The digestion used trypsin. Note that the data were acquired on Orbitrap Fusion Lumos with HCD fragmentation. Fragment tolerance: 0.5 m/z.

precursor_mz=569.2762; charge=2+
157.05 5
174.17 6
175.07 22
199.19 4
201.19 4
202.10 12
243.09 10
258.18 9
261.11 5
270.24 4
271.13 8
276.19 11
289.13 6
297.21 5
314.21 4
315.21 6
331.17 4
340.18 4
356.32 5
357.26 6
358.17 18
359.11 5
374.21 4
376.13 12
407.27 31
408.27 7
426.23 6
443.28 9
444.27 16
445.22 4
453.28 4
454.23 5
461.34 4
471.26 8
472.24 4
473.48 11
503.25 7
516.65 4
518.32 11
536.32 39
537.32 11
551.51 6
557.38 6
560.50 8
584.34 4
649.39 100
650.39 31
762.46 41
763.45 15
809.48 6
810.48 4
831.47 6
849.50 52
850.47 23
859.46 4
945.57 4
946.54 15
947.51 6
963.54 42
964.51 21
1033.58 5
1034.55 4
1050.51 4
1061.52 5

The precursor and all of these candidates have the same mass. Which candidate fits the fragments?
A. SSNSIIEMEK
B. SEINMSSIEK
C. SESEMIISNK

Selected: A, SSNSIIEMEK. Count the b and y ions that match: 11 for A, 4 for B and 3 for C.

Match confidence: 99%
Labelled peaks:
  157.05 b2-H2O
  175.07 b2
  258.18 y2-H2O
  261.11 a3
  271.13 b3-H2O
  276.19 y2
  289.13 b3
  358.17 b4-H2O
  376.13 b4
  407.27 y3
  408.27 y3+i
  461.34 a5
  471.26 b5-H2O
  473.48 y8-H2O(2+)
  518.32 y4-H2O
  536.32 y4
  537.32 y4+i
  560.50 prec-H2O(2+)
  584.34 b6-H2O
  649.39 y5
  650.39 y5+i
  762.46 y6
  763.45 y6+i
  831.47 y7-H2O
  849.50 y7
  850.47 y7+i
  945.57 y8-H2O
  946.54 y8-NH3
  947.51 y8-NH3+i
  963.54 y8
  964.51 y8+i
  1033.58 y9-NH3
  1050.51 y9